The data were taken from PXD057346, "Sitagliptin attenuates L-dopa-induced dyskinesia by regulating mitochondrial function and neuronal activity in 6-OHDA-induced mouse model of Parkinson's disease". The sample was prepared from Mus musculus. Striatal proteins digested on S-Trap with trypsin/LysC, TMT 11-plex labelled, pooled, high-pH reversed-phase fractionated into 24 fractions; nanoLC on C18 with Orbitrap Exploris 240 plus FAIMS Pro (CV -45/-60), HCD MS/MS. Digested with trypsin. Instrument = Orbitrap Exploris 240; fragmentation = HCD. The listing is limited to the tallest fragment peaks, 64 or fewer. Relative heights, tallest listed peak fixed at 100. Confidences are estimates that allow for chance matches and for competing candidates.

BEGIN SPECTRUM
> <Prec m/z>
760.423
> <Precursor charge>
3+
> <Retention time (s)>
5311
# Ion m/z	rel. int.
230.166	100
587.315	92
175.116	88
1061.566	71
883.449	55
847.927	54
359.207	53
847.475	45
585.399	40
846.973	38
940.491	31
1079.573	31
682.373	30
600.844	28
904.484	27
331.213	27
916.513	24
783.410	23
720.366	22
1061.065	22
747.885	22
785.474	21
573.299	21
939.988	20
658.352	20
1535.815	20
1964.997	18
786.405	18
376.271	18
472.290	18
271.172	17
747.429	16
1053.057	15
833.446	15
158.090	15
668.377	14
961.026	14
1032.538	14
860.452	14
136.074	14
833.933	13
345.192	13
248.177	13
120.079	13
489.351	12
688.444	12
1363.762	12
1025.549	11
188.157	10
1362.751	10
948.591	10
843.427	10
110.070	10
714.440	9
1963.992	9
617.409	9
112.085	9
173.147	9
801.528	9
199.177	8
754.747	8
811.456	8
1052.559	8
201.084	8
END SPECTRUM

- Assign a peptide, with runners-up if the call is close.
  (+229.16)-EIDAQGK(+229.16)YMAEALLLR
ID confidence: high, 99%

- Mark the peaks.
  - intact tag, 230.166
- b3, 587.315
- y1, 175.116
- y9-18, 1061.566
- b12^2, 883.449
- b11^2, 847.927
- b1, 359.207
- y13^2 isotope, 847.475
- y5, 585.399
- y13^2, 846.973
- b13^2 isotope, 940.491
- y9, 1079.573
- b8^2, 682.373
- b7^2, 600.844
- y14^2, 904.484
- a1, 331.213
- y8, 916.513
- b10^2, 783.410
- y7, 785.474
- b13^2, 939.988
- b4, 658.352
- b5, 786.405
- b2, 472.290
- y2-17, 271.172
- y11^2, 747.429
- y1-17, 158.090
- y15^2, 961.026
- immonium Y, 136.074
- b6, 843.427
- y6, 714.440
- immonium R-17, 112.085
- prec-17^3, 754.747
- y12^2, 811.456
- int AE, 201.084
Probably co-isolated: (+229.16)-DVEFLAQLK(+229.16), charge 2, m/z 760.95; its peaks: y1 376.271, y2 489.351, b3 573.299, y3 617.409, y4 688.444, b4 720.366, y5 801.528, b5 833.446, y6 948.591, b7 1032.538